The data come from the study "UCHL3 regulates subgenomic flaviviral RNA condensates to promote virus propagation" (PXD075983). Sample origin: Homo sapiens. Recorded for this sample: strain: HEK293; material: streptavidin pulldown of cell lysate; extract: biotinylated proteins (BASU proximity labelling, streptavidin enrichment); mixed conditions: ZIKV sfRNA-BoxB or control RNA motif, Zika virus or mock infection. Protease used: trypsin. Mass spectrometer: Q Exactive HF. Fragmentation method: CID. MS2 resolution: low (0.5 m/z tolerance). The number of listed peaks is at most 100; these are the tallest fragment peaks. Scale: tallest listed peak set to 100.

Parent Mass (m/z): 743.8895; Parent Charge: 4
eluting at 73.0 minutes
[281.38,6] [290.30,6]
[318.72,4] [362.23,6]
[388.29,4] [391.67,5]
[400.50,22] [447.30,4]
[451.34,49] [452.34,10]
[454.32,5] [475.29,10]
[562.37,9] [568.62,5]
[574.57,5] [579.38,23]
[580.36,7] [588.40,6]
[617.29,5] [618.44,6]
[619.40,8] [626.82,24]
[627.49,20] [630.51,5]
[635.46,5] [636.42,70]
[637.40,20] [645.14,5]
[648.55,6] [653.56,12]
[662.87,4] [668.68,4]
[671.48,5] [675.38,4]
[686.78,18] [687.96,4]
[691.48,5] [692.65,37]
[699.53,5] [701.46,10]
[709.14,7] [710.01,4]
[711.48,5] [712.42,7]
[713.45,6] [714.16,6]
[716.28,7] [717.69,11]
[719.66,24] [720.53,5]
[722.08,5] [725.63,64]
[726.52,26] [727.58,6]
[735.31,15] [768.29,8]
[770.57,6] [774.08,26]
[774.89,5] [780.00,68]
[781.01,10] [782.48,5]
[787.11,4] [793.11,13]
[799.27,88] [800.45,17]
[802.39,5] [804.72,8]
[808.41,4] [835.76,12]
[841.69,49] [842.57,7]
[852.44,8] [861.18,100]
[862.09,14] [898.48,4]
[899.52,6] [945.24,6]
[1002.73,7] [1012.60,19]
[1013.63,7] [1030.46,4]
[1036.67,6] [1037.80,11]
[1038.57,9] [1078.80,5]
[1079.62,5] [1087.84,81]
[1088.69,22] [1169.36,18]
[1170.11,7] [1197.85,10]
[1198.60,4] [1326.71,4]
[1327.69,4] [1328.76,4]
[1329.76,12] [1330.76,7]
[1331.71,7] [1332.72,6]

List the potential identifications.
NSSYVHGGLDSNGK[+304.2071]PADAVYGQK[+304.2071]
How sure: 99%

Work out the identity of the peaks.
400.50 = y4^2+, 451.34 = y1, 452.34 = y1 isotope, 562.37 = y2-17, 579.38 = y2, 580.36 = y2 isotope, 619.40 = y3-17 or y12^3+, 626.82 = y9^2+, 636.42 = y3, 637.40 = y3 isotope, 692.65 = b18^3+, 725.63 = b19^3+, 780.00 = b20^3+, 782.48 = y4-17, 799.27 = y4, 800.45 = y4 isotope, 802.39 = b8, 841.69 = b22^3+, 861.18 = b14^2+, 1012.60 = b10-18, 1013.63 = b10-18 isotope, 1030.46 = b10, 1087.84 = b19^2+, 1169.36 = b20^2+, 1197.85 = b21^2+

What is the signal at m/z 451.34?
At m/z 451.34 the ion is y1, which denotes the last residue (K), charge 1+.